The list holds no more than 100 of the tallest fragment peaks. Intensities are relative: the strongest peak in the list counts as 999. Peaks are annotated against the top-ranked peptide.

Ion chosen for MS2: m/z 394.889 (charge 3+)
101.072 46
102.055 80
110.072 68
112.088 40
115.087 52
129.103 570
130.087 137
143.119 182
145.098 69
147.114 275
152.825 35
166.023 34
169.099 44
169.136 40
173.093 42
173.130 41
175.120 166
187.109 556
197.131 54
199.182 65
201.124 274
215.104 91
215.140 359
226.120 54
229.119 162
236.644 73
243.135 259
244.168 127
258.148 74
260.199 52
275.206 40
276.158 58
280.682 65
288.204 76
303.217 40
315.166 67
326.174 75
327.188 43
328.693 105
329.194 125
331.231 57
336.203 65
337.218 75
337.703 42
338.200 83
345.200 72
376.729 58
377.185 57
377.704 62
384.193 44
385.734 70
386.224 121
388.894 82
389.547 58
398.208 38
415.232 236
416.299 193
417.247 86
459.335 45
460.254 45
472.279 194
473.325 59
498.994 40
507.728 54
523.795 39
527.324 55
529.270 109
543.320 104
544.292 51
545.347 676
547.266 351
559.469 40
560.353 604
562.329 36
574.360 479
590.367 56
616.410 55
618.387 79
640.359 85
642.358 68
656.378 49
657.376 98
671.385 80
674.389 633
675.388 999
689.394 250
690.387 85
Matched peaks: 147.114 is y(1) +K | 276.158 is y(2) +E | 472.279 is y(4) +PV | 236.644 is y(4)^2 | 543.320 is y(5) +A | 671.385 is y(6) +Q | 415.232 is b(4) | 129.103 is y(1)-H2O | 130.087 is y(1)-NH3 | 258.148 is y(2)-H2O | 327.188 is y(6)-H2O^2 | 398.208 is b(4)-NH3 | 101.072 is imm. Q | 102.055 is imm. E
Candidate: KQSAPQAPVEK
Reliability: probable
Other contenders: none
Modified residues: none | Elemental formula: C51H87N15O17 | Calculated mass: 1181.6404 Da | Bond coverage: 6 of 10 | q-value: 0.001 | Species: Acididesulfobacillus acetoxydans | Neutral mass: 1181.645 Da | Order taken from the database: K1-A4, P8-V9

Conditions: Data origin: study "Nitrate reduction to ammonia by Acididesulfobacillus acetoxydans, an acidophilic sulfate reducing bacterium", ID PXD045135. The sample derives from Acididesulfobacillus acetoxydans. Recorded for this sample: strain: DSM 29876; material: cells; medium: anoxic basal medium with glycerol and yeast extract; time: mid-exponential phase; treatment: nitrate as electron acceptor (20 mM nitrate). Enzymatic digestion was performed using trypsin. Peptides were fragmented with HCD and the spectra were recorded on Orbitrap Exploris 480.